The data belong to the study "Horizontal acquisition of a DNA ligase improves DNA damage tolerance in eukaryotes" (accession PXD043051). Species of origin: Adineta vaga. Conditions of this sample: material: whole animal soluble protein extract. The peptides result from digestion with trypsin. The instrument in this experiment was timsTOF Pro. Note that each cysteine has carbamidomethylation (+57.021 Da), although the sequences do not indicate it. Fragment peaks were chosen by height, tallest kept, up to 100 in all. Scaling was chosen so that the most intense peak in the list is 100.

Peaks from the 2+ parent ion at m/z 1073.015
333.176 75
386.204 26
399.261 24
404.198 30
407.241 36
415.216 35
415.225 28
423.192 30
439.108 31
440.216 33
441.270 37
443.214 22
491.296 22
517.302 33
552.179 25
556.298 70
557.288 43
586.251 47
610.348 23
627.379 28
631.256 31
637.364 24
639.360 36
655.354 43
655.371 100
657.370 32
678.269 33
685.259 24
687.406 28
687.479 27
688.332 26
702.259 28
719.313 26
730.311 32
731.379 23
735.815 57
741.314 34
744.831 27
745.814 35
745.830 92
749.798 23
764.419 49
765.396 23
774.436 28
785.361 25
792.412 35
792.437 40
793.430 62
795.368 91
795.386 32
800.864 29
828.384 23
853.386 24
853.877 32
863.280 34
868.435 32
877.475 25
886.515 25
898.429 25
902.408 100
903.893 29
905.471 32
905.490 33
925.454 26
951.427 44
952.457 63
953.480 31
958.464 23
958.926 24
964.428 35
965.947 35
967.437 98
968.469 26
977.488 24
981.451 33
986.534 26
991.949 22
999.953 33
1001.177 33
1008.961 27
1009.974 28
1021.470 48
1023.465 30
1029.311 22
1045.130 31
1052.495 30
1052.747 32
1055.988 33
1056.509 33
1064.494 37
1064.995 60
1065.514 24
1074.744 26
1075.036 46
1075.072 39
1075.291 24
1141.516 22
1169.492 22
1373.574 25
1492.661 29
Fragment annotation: -
Ranking: none found